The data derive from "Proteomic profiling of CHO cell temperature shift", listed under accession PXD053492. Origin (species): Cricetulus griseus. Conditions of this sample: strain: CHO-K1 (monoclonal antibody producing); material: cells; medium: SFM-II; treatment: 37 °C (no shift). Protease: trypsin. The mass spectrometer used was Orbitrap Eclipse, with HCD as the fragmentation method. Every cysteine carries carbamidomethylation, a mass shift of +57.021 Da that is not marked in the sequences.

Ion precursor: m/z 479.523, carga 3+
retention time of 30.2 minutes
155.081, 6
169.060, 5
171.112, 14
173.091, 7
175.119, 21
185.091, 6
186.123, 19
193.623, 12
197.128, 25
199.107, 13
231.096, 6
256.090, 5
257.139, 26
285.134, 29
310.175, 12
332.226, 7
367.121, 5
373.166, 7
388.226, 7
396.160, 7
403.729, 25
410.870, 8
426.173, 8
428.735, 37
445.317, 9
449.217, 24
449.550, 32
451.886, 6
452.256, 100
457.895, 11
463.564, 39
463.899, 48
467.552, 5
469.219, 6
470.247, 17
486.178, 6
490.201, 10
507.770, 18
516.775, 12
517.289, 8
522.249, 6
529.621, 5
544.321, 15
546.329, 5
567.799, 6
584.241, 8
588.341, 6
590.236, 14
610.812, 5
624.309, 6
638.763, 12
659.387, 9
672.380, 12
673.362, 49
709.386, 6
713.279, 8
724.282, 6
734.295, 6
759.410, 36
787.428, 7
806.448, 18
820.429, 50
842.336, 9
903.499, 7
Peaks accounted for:
| m/z | ion |
|---|---|
| 175.119 | y1 |
| 469.219 | y3 |
| 584.241 | y4 |
| 713.279 | y5 |
| 842.336 | y6 |
| 490.201 | y7²⁺ |
| 590.236 | y9²⁺ |
| 638.763 | y10²⁺ |
| 724.282 | b6 |
Call: CPAEHEEDMYR
Assignment confidence: probable
Other candidates: -
Modifications: only the fixed ones
Formula: C58H85N17O22S2
Cleavages seen: 8 of 10
Neutral mass: 1435.547 Da